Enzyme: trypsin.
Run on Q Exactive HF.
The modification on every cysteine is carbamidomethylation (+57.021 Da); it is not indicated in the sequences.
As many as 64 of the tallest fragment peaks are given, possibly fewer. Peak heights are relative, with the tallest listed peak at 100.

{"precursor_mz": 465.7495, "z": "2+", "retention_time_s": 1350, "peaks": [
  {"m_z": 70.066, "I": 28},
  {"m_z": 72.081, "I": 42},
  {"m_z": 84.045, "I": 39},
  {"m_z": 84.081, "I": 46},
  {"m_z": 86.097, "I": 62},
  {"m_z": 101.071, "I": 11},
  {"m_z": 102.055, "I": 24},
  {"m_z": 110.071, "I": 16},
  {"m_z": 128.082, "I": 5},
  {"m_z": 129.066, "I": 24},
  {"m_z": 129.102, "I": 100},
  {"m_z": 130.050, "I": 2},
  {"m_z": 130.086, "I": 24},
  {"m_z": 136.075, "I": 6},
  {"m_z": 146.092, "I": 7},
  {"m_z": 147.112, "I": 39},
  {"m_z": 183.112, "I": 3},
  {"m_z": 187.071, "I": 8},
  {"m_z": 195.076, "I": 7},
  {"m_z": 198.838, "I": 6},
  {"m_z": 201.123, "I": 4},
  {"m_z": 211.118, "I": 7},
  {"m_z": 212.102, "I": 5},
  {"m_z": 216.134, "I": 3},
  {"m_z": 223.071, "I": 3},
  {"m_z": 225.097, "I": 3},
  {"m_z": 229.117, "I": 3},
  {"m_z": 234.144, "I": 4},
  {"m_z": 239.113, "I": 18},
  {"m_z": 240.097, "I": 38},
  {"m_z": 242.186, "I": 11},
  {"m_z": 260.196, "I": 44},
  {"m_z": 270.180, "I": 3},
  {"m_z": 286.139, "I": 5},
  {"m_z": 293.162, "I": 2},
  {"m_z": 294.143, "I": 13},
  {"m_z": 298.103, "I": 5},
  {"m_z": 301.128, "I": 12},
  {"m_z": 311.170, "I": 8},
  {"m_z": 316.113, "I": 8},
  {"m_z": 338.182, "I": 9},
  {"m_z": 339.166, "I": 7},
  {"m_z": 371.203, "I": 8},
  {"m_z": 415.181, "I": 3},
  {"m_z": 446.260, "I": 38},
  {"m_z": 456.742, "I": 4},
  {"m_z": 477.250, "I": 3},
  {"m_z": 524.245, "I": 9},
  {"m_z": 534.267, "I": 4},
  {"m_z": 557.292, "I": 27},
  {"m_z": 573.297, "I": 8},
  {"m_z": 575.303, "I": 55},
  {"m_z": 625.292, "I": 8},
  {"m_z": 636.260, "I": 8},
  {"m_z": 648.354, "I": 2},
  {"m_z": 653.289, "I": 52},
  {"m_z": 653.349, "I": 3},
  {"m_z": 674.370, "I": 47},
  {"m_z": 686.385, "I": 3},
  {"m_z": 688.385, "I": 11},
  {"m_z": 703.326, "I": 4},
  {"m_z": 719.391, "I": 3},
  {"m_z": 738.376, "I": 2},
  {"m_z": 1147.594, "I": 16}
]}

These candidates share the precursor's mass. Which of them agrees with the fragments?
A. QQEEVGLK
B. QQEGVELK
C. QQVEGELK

C.

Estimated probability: 99%
Fragment annotation: 129.10 y1-H2O, 86.10 imm. L/I, 575.30 y5, 653.29 b6-H2O, 674.37 y6, 84.08 imm. K-NH3, 260.20 y2, 72.08 imm. V, 147.11 y1, 84.05 imm. E-H2O, 240.10 b2-NH3, 446.26 y4, 557.29 y5-H2O, 102.06 imm. E, 130.09 y1-NH3, 239.11 b2-H2O, 101.07 a1, 242.19 y2-H2O, 524.25 b5-H2O, 338.18 b3-H2O, 187.07 int EG, 316.11 int EGE, 339.17 b3-NH3, 298.10 int EGE-H2O, 286.14 int VEG, 456.74 precursor-H2O 2+, 201.12 int VE-CO, 415.18 int VEGE, 229.12 int VE